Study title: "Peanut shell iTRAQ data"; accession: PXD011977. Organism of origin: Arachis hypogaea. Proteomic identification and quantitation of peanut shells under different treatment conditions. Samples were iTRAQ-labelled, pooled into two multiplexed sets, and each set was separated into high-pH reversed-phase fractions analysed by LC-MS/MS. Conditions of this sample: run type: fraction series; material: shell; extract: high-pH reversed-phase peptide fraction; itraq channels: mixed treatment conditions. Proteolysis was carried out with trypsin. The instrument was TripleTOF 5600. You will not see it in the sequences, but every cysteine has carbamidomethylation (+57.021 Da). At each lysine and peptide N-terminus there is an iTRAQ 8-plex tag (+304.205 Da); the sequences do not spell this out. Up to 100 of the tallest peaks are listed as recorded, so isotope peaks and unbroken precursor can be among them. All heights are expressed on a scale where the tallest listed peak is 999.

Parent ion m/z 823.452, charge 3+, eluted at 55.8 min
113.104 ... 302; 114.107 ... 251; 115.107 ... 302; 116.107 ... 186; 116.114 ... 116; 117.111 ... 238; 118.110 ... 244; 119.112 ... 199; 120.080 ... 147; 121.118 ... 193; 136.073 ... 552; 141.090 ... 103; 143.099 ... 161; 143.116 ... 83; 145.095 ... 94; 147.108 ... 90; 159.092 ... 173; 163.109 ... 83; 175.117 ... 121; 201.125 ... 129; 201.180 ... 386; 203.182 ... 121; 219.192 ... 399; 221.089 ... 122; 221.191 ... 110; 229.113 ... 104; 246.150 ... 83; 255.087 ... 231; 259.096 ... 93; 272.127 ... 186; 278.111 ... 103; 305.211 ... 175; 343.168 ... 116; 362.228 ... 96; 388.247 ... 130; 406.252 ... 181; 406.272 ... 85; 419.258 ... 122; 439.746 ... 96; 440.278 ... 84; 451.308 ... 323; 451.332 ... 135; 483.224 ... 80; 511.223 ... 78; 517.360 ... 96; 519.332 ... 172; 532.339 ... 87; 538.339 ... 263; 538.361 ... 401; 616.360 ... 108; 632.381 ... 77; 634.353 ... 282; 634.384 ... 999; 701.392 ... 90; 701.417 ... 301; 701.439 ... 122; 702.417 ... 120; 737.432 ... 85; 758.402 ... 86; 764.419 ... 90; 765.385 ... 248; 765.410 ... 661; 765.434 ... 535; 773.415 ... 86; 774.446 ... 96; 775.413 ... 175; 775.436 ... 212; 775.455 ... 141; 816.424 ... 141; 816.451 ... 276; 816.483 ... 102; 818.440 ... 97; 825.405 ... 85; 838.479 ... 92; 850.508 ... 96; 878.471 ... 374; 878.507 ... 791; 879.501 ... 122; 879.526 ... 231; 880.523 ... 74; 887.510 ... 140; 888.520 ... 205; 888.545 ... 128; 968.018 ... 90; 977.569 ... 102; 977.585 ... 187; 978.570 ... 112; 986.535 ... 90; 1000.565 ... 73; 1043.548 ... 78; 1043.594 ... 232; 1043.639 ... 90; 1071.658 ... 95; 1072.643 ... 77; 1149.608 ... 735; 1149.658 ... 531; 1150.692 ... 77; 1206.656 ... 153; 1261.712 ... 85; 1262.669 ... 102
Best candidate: TIDMLVGDIYGGLDYSK
ID confidence: 99%
Modifications: only the fixed ones | Formula: C97[13C]14H178N24[15N]2O34S | Bonds covered: 10 of 16 | Measured neutral mass: 2467.334 Da | Stretches of unproven order: T1-D3, G7-D8, I9-Y10, G12-L13, S16-K17
Peak annotations:
113.104,reporter ion
114.107,reporter ion
115.107,reporter ion
116.107,reporter ion
116.114,reporter ion
117.111,reporter ion
118.110,reporter ion
119.112,reporter ion
121.118,reporter ion
136.073,imm(Y)
278.111,internal YGG
305.211,intact tag
538.361,y2+
616.360,b3-H2O+
634.384,b3+
701.417,y3+
702.417,y3+ iso1
765.410,b4+
816.451,y4+
850.508,a5+
878.507,b5+
977.569,b6+
978.570,b6+ iso1
986.535,y6+
1043.548,y7+
1149.608,b8+